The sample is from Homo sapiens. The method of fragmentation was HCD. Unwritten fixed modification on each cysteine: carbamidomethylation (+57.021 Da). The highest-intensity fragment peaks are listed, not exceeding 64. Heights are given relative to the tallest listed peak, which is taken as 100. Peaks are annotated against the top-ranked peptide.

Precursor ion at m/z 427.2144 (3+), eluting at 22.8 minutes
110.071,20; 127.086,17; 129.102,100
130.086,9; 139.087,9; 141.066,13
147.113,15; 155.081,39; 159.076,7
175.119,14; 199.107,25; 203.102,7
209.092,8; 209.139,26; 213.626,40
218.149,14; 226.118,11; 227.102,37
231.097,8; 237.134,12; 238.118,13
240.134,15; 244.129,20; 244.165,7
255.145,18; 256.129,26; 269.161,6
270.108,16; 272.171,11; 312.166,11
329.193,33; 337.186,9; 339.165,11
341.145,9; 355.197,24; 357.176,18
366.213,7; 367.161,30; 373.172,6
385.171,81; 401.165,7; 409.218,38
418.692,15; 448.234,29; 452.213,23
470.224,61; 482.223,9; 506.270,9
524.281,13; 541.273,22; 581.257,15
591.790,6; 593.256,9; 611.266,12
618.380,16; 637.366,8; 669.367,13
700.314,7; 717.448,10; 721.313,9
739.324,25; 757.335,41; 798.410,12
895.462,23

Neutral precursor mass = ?
1278.621 Da = 3 × (m/z − 1.00728).

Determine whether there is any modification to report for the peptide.
None to report.

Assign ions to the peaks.
175.12 is y1 | 272.17 is y2 | 329.19 is y3 | 213.63 is y4^2 | 541.27 is y5 | 669.37 is y6 | 798.41 is y7 | 895.46 is y8 | 448.23 is y8^2 | 591.79 is y11^2 | 155.08 is b2 | 256.13 is b3 | 385.17 is b4 | 482.22 is b5 | 611.27 is b6 | 255.15 is y2-NH3 | 312.17 is y3-NH3 | 409.22 is y4-NH3 | 238.12 is b3-H2O | 367.16 is b4-H2O | 593.26 is b6-H2O | 418.69 is b8-H2O^2 | 127.09 is a2 | 357.18 is a4 | 141.07 is internal GT-H2O | 159.08 is internal GT | 199.11 is internal EP-CO | 203.10 is internal TE-CO | 209.09 is internal EP-H2O | 227.10 is internal EP | 231.10 is internal TE | 244.13 is internal KD | 270.11 is internal DPG | 337.19 is internal PEK-H2O | 355.20 is internal PEK | 373.17 is internal EKD | 470.22 is internal PEKD

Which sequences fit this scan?
PGTEPEKDPGPR, probability 99%

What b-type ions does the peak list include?
b2, b3, b4, b5 and b6.

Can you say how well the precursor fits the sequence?
Calculated m/z 427.2141 implies an error of +0.7 ppm.

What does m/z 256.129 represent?
Assignment for m/z 256.129: b3, i.e. the first 3 residues (PGT), charge 1+.